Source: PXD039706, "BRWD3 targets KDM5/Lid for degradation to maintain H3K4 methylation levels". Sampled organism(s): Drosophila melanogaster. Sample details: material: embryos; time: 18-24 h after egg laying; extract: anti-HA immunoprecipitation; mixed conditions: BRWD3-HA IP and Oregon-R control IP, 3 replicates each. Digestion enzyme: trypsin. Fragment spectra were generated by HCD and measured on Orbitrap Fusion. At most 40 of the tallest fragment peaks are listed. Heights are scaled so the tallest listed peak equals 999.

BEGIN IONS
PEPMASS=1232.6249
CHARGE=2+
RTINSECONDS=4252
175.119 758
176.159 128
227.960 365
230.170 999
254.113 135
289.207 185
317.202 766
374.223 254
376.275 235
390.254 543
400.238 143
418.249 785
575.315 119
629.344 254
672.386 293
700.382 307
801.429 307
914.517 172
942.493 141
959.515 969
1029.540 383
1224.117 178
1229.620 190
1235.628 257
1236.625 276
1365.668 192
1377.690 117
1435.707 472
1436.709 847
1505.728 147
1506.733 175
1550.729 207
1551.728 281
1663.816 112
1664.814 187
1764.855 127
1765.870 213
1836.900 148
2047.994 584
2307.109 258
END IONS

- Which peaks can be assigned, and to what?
  y1 = 175.119 | intact tag = 230.170 | a1 = 289.207 | b1 = 317.202 | a2 = 390.254 | b2-H2O = 400.238 | b2 = 418.249 | y5 = 575.315 | b4 = 629.344 | a5 = 672.386 | b5 = 700.382 | b6 = 801.429 | b7 = 914.517 | y9-NH3 = 942.493 | y9 = 959.515 | b8 = 1029.540 | precursor-NH3^2 = 1224.117 | b10 = 1229.620 | y11 = 1235.628 | y11+i = 1236.625 | y13 = 1435.707 | b12 = 1505.728 | b12+i = 1506.733 | y14 = 1550.729 | y14+i = 1551.728 | y15 = 1663.816 | y15+i = 1664.814 | y16 = 1764.855 | y16+i = 1765.870

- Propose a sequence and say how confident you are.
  {"(tmt)-STPNATIDAEFEPSSLSLAER": "confident"}

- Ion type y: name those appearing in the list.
  y1, y5, y9, y11, y13, y14, y15 and y16.